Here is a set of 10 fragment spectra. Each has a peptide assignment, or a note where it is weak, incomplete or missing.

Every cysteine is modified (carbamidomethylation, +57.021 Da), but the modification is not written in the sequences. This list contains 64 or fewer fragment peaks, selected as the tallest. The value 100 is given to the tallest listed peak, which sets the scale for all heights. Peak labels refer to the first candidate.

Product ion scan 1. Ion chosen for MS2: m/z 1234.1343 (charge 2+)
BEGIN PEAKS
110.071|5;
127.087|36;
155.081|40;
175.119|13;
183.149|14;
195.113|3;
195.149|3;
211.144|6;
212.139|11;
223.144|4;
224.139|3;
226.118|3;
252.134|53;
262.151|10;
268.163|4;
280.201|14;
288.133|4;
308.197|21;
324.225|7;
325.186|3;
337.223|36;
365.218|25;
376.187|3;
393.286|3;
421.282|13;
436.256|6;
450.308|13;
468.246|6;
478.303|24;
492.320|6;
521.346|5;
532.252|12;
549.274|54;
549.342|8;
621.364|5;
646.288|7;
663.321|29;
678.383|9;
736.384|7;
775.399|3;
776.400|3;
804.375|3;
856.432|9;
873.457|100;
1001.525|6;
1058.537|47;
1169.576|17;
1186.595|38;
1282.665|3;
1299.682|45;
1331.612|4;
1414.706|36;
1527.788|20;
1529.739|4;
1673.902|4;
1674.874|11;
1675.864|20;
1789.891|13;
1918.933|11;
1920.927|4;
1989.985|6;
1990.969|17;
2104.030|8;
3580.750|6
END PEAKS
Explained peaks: [(175.12, "y1 +R"), (262.15, "y2 +S"), (549.27, "y4 +PW[Trp->Kynurenin]"), (663.32, "y5 +N"), (776.40, "y6 +I"), (873.46, "y7 +P"), (1001.53, "y8 +Q"), (1058.54, "y9 +G"), (1186.60, "y10 +Q"), (1299.68, "y11 +I"), (1414.71, "y12 +D"), (1527.79, "y13 +L"), (1674.87, "y14 +F"), (1789.89, "y15 +D"), (1918.93, "y16 +E"), (155.08, "b2 +GP"), (252.13, "b3 +P"), (365.22, "b4 +I"), (478.30, "b5 +L"), (549.34, "b6 +A"), (678.38, "b7 +E"), (532.25, "y4-17"), (646.29, "y5-17"), (856.43, "y7-17"), (1169.58, "y10-17"), (1282.67, "y11-17"), (775.40, "b8-18"), (127.09, "a2"), (224.14, "a3"), (337.22, "a4"), (450.31, "a5"), (521.35, "a6"), (183.15, "internal PI-28"), (195.11, "internal PP"), (211.14, "internal PI"), (226.12, "internal QP"), (288.13, "internal PW[Trp->Kynurenin]"), (308.20, "internal PPI"), (325.19, "internal PIN"), (376.19, "internal DFL"), (421.28, "internal PPIL"), (492.32, "internal PPILA"), (621.36, "internal PPILAE"), (1675.86, "y14 M+1")]
Peptide matches:
* GPPILAEDFLDIQGQPINPW[Trp->Kynurenin]SR (strong)
Share of listed intensity explained: 87%
Bonds covered: 19 of 21

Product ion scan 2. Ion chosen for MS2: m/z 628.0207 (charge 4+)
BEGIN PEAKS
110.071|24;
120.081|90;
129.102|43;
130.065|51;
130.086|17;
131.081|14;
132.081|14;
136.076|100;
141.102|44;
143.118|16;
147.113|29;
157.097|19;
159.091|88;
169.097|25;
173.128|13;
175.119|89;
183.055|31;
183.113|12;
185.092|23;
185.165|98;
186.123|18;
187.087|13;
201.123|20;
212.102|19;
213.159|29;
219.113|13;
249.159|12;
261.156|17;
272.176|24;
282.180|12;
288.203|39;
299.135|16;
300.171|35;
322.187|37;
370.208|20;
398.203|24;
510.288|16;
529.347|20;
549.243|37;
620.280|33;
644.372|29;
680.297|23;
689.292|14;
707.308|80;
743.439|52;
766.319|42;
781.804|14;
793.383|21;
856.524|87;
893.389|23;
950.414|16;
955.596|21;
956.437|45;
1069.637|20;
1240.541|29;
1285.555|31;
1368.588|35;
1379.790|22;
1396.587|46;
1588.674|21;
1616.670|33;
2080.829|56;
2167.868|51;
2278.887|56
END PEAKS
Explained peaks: nothing assigned
Peptide matches: unidentified

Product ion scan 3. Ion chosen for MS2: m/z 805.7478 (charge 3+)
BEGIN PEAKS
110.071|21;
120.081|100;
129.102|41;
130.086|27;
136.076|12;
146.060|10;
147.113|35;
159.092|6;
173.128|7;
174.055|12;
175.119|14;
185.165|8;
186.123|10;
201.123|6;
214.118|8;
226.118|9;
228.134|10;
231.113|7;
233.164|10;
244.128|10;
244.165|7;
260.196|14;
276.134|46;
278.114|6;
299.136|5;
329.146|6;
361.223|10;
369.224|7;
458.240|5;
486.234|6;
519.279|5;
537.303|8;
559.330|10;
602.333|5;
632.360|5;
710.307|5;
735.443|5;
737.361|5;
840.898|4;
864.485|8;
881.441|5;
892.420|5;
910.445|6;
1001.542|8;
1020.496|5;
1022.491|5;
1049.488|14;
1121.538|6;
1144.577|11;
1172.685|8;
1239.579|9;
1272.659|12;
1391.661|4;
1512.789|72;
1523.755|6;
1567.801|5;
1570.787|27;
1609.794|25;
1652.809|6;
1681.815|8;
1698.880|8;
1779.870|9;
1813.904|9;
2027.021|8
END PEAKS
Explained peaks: [(147.11, "y1 +K"), (260.20, "y2 +I"), (537.30, "y4 +SW[Trp->Kynurenin]"), (735.44, "y6 +VV"), (864.49, "y7 +E"), (1001.54, "y8 +H"), (1272.66, "y11 +PSS"), (737.36, "y13^2 +SN"), (1570.79, "y14 +P"), (1698.88, "y15 +K"), (1813.90, "y16 +D"), (2027.02, "y18 +NV"), (276.13, "b3 +AGF"), (602.33, "b6 +INV"), (840.90, "b16^2"), (1779.87, "b17 +V"), (129.10, "y1-18"), (130.09, "y1-17"), (486.23, "b5-17"), (881.44, "b17-18^2"), (186.12, "internal NV-28"), (214.12, "internal NV"), (228.13, "internal IN"), (244.13, "internal DK"), (278.11, "internal SW[Trp->Kynurenin]"), (299.14, "internal PSN"), (329.15, "internal NVD"), (110.07, "immonium H"), (120.08, "immonium F"), (159.09, "immonium W")]
Peptide matches:
* AGFINVDKPSNPSSHEVVSW[Trp->Kynurenin]IK (strong)
Share of listed intensity explained: 58%
Bonds covered: 14 of 21

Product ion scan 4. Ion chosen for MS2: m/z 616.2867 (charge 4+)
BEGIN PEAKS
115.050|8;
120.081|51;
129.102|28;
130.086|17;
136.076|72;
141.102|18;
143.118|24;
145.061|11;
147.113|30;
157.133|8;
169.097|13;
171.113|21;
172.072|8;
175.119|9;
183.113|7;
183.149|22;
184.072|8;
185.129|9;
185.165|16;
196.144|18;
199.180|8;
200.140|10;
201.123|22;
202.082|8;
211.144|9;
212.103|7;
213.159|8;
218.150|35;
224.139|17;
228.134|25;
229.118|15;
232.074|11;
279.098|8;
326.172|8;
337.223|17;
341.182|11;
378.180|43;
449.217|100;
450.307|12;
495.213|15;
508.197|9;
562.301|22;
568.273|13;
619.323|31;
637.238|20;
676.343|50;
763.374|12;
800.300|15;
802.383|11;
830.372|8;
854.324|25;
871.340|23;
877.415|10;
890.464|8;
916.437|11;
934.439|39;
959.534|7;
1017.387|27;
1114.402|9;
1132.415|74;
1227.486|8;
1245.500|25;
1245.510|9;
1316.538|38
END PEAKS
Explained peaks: [(147.11, "y1 +K"), (218.15, "y2 +A"), (378.18, "y3 +C"), (449.22, "y4 +A"), (562.30, "y5 +L"), (619.32, "y6 +G"), (676.34, "y7 +G"), (763.37, "y8 +S"), (877.42, "y10 +GG"), (934.44, "y11 +G"), (169.10, "b2 +AP"), (568.27, "b6"), (830.37, "b8 +FD"), (1132.42, "b10 +YD[Cation:Al]"), (1245.50, "b11 +L"), (1316.54, "b12 +A"), (129.10, "y1-18"), (130.09, "y1-17"), (200.14, "y2-18"), (201.12, "y2-17"), (802.38, "y9-18"), (916.44, "y11-18"), (1114.40, "b10-18"), (1227.49, "b11-18"), (141.10, "a2"), (115.05, "internal GG"), (143.12, "internal AV-28"), (145.06, "internal GS"), (157.13, "internal LA-28"), (171.11, "internal AV"), (172.07, "internal GN"), (183.15, "internal PI-28"), (184.07, "internal GGS-18"), (185.13, "internal LA"), (185.17, "internal VI-28"), (202.08, "internal GGS"), (211.14, "internal PI"), (213.16, "internal VI"), (228.13, "internal IGG"), (229.12, "internal ID"), (232.07, "internal AC"), (279.10, "internal DY"), (326.17, "internal PID"), (120.08, "immonium F"), (136.08, "immonium Y")]
Peptide matches:
* APIDGNFDYDLAVIGGGSGGLACAK + an aluminium ion in place of three protons (+23.958 Da) (site open) (strong)

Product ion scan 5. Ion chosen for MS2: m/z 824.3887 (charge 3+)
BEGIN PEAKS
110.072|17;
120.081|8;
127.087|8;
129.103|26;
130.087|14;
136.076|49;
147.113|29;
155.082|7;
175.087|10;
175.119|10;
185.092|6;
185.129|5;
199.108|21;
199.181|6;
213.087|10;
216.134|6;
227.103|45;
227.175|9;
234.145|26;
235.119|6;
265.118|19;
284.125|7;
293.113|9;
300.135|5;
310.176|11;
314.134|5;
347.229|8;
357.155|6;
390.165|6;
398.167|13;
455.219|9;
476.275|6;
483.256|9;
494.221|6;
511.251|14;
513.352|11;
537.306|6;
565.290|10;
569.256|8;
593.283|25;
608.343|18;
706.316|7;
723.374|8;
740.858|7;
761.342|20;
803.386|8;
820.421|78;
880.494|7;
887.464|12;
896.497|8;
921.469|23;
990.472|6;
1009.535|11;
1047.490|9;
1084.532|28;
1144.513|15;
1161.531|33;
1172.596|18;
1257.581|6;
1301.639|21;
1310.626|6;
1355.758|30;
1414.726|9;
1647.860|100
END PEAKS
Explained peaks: [(147.11, "y1 +K"), (310.18, "y2 +Y"), (537.31, "y4 +NL"), (608.34, "y5 +A"), (723.37, "y6 +D"), (820.42, "y7 +P"), (921.47, "y8 +T"), (1084.53, "y9 +Y"), (1310.63, "y11 +PE"), (155.08, "b2 +GP"), (357.16, "b3 +W[Oxidation]"), (593.28, "b5 +VH"), (1047.49, "b9"), (1161.53, "b10 +N"), (129.10, "y1-18"), (130.09, "y1-17"), (761.34, "y13-18^2"), (1144.51, "b10-17"), (127.09, "a2"), (565.29, "a5"), (185.09, "internal PD-28"), (199.11, "internal TP"), (213.09, "internal PD"), (227.10, "internal PE"), (235.12, "internal HP"), (265.12, "internal YT"), (284.13, "internal PDA"), (293.11, "internal EY"), (300.14, "internal PW[Oxidation]"), (314.13, "internal TPD"), (390.17, "internal PEY"), (398.17, "internal PDAN"), (511.25, "internal PDANL"), (569.26, "internal PEIDN"), (110.07, "immonium H"), (136.08, "immonium Y")]
Peptide matches:
* GPW[Oxidation]VHPEIDNPEYTPDANLYK (moderate)

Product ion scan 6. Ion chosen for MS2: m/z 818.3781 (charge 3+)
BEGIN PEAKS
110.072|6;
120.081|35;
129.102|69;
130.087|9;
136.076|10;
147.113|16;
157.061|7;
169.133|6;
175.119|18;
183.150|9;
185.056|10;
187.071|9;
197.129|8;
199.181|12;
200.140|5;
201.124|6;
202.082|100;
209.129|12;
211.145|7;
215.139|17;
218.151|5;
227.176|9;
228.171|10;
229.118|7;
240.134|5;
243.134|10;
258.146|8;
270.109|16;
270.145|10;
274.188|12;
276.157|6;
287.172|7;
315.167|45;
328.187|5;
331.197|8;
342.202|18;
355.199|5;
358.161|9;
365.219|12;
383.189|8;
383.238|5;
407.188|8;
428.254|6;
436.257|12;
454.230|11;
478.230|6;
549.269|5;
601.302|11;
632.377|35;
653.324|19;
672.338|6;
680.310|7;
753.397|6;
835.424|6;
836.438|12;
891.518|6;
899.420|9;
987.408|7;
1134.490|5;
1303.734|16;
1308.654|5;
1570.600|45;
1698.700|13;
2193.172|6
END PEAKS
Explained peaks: [(147.11, "y1 +K"), (276.16, "y2 +E"), (478.23, "y4 +AM"), (549.27, "y5 +A"), (680.31, "y6 +M"), (1570.60, "y13"), (1698.70, "y14 +K"), (202.08, "b2 +SN"), (315.17, "b3 +I"), (428.25, "b4 +I"), (129.10, "y1-18"), (130.09, "y1-17"), (258.15, "y2-18"), (185.06, "b2-17"), (287.17, "a3"), (328.19, "internal LDV"), (342.20, "internal ILD")]
Peptide matches:
* SNIILDVKPW[Dioxidation]DDETDMAAMEK (moderate)

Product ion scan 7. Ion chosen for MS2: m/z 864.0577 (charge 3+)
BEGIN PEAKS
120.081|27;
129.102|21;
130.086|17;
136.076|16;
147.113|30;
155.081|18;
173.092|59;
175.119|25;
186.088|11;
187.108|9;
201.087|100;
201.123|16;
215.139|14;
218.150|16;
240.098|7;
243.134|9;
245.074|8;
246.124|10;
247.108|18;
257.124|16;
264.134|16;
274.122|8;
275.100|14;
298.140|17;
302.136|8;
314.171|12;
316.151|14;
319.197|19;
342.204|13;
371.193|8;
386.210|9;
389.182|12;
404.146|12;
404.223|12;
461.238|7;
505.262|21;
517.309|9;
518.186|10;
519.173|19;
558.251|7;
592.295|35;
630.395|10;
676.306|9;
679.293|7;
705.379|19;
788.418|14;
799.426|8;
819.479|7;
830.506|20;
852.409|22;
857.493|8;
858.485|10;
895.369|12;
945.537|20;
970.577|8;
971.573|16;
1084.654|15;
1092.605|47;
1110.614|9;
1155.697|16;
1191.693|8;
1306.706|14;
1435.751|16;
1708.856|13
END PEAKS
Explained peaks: [(147.11, "y1 +K"), (218.15, "y2 +A"), (319.20, "y3 +T"), (505.26, "y5 +GE"), (592.30, "y6 +S"), (705.38, "y7 +L"), (852.41, "y8 +M[Oxidation]"), (201.09, "b2 +AE"), (314.17, "b3 +I"), (895.37, "b9"), (129.10, "y1-18"), (130.09, "y1-17"), (201.12, "y2-17"), (788.42, "y8-64"), (173.09, "a2"), (257.12, "internal ANA"), (302.14, "internal ETA"), (342.20, "internal ILD")]
Peptide matches:
* AEISDVANAILDGADCVM[Oxidation]LSGETAK and an aluminium ion in place of three protons (+23.958 Da), position not fixed by the fragments (weak)

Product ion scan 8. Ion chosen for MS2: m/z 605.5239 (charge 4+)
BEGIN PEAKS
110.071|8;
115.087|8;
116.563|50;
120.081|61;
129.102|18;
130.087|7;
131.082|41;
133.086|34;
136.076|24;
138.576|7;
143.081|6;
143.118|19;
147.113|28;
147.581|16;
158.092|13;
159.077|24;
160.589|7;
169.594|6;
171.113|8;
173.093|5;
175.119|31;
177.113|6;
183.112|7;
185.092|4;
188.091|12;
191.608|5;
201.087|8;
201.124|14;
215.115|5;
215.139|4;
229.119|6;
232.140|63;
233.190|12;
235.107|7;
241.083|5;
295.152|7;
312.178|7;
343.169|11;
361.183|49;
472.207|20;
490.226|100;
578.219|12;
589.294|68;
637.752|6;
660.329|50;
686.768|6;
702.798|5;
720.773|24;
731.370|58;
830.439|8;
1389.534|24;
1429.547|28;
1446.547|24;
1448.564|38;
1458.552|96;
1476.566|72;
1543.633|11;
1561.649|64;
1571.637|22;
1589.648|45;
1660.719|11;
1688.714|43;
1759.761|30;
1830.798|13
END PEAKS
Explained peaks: [(175.12, "y1 +R"), (232.14, "y2 +G"), (361.18, "y3 +E"), (490.23, "y4 +E"), (589.29, "y5 +V"), (295.15, "y5^2"), (660.33, "y6 +A"), (731.37, "y7 +A"), (830.44, "y8 +V"), (159.08, "b2 +SA"), (1389.53, "b13"), (1476.57, "b14 +S"), (1589.65, "b15 +I"), (1688.71, "b16 +V"), (1759.76, "b17 +A"), (1830.80, "b18 +A"), (158.09, "y1-17"), (215.12, "y2-17"), (343.17, "y3-18"), (1458.55, "b14-18"), (1571.64, "b15-18"), (131.08, "a2"), (1448.56, "a14"), (1561.65, "a15"), (1660.72, "a16"), (115.09, "internal AA-28"), (143.08, "internal AA"), (143.12, "internal VA-28"), (171.11, "internal VA"), (173.09, "internal AE-28"), (183.11, "internal SI-18"), (201.09, "internal AE"), (201.12, "internal SI"), (229.12, "internal VE"), (235.11, "internal FS"), (120.08, "immonium F")]
Peptide matches:
* SAAEMVLADDNFSSIVAAVEEGR with a calcium ion in place of two protons (+37.947 Da) (unlocalised) (strong)

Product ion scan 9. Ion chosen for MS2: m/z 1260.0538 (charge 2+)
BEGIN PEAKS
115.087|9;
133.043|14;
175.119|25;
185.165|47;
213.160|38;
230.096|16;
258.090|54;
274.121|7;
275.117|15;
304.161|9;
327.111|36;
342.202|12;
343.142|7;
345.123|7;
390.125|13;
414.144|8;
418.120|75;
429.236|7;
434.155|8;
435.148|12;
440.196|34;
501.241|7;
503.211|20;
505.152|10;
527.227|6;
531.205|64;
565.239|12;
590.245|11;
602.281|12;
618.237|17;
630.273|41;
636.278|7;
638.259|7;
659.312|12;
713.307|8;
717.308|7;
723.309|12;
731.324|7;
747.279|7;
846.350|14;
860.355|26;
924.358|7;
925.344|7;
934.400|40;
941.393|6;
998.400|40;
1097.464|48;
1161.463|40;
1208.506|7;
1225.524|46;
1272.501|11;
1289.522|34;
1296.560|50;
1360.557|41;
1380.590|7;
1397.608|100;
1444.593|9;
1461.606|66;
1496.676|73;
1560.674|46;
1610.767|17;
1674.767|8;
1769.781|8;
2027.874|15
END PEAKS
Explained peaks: [(175.12, "y1 +R"), (304.16, "y2 +E"), (565.24, "y4 +NM[Oxidation]"), (636.28, "y5 +A"), (723.31, "y6 +S"), (998.40, "y8 +GW[Dioxidation]"), (1161.46, "y9 +Y"), (1289.52, "y10 +Q"), (1360.56, "y11 +A"), (1461.61, "y12 +T"), (1560.67, "y13 +V"), (213.16, "b2 +LV"), (342.20, "b3 +E"), (429.24, "b4 +S"), (846.35, "b7 +PCC"), (501.24, "y4-64"), (659.31, "y6-64"), (924.36, "y7-17"), (934.40, "y8-64"), (1097.46, "y9-64"), (1225.52, "y10-64"), (1272.50, "y10-17"), (1296.56, "y11-64"), (1397.61, "y12-64"), (1444.59, "y12-17"), (1496.68, "y13-64"), (1769.78, "y15-64"), (185.17, "a2"), (327.11, "internal SPC-18"), (345.12, "internal SPC"), (418.12, "internal PCC"), (434.16, "internal CCI"), (505.15, "internal SPCC"), (531.21, "internal PCCI"), (630.27, "internal PCCIV"), (731.32, "internal PCCIVT"), (133.04, "immonium C(cam)")]
Peptide matches:
* LVESPCCIVTAQYGW[Dioxidation]SANM[Oxidation]ER (strong)
Share of listed intensity explained: 75%
Bonds covered: 15 of 20

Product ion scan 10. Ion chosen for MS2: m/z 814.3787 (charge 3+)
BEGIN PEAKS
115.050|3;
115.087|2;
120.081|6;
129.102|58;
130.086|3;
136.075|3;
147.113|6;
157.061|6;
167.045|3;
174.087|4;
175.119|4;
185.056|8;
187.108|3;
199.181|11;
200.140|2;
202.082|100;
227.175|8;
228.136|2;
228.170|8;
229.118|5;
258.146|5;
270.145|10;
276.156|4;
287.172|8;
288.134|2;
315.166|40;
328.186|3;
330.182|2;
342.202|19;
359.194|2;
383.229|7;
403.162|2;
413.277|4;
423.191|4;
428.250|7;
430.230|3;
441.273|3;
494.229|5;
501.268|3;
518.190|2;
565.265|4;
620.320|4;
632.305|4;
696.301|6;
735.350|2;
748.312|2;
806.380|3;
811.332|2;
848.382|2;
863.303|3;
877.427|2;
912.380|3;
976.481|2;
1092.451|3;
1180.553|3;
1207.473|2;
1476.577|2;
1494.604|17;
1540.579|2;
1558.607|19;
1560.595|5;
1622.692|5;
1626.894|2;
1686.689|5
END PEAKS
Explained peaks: [(147.11, "y1 +K"), (276.16, "y2 +E"), (423.19, "y3 +M[Oxidation]"), (494.23, "y4 +A"), (565.27, "y5 +A"), (696.30, "y6 +M"), (811.33, "y7 +D"), (912.38, "y8 +T"), (1558.61, "y13"), (1686.69, "y14 +K"), (202.08, "b2 +SN"), (315.17, "b3 +I"), (428.25, "b4 +I"), (129.10, "y1-18"), (130.09, "y1-17"), (258.15, "y2-18"), (359.19, "y3-64"), (430.23, "y4-64"), (501.27, "y5-64"), (632.31, "y6-64"), (848.38, "y8-64"), (1092.45, "y10-64"), (1207.47, "y11-64"), (1494.60, "y13-64"), (1540.58, "y13-18"), (1622.69, "y14-64"), (185.06, "b2-17"), (174.09, "a2"), (287.17, "a3"), (199.18, "internal II-28"), (200.14, "internal NI-28"), (227.18, "internal II"), (228.14, "internal NI"), (228.17, "internal VK"), (229.12, "internal LD"), (288.13, "internal PW[Trp->Kynurenin]"), (328.19, "internal LDV"), (342.20, "internal ILD"), (403.16, "internal PW[Trp->Kynurenin]D"), (441.27, "internal ILDV"), (518.19, "internal PW[Trp->Kynurenin]DD")]
Peptide matches:
* SNIILDVKPW[Trp->Kynurenin]DDETDMAAM[Oxidation]EK (strong)
Share of listed intensity explained: 83%
Bonds covered: 13 of 20

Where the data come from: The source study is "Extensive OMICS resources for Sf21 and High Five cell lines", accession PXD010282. The study covers Spodoptera frugiperda and Trichoplusia ni. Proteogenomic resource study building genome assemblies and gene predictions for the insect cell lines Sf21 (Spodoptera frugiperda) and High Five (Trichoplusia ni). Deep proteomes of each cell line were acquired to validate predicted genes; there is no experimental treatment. Protease: trypsin. The peak lists were processed by MaxQuant, which moves fragments of known charge to their 1+ m/z.